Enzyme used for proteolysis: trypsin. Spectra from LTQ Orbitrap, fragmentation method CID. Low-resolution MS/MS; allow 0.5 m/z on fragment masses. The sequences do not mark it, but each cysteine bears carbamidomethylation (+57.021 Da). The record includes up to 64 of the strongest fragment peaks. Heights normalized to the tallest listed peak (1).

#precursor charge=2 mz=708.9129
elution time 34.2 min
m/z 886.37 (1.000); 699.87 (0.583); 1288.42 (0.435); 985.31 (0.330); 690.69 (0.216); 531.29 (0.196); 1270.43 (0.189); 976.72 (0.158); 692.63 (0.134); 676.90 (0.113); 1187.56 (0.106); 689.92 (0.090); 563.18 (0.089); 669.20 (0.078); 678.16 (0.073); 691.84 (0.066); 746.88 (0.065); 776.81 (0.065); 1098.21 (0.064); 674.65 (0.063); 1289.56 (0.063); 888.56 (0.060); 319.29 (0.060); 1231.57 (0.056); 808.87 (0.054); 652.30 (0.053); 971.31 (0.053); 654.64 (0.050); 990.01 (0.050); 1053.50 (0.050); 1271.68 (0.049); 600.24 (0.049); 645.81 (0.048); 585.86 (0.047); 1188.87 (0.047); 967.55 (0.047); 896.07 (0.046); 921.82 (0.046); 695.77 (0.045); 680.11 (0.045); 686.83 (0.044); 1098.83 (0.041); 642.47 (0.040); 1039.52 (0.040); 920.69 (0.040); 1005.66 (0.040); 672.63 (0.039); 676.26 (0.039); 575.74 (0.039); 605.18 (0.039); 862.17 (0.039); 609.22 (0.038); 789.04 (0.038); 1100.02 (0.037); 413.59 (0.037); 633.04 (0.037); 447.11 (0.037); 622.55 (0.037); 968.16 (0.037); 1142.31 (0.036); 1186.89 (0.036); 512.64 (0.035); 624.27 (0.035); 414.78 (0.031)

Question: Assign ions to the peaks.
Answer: b5 = 531.29, y5 = 563.18, y6 = 676.26, p-18^2+ = 699.87, y8 = 886.37, y9 or b9 = 985.31, y11 = 1187.56, b12 = 1270.43, y12 = 1288.42, y12 iso1 = 1289.56

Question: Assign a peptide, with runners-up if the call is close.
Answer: KTSDVPIIMLTAK
Confidence in the match: 0.99
Also possible: none in contention

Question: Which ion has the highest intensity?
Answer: The peak at m/z 886.37 comes from y8, that is, the last 8 residues (PIIMLTAK), charge 1+.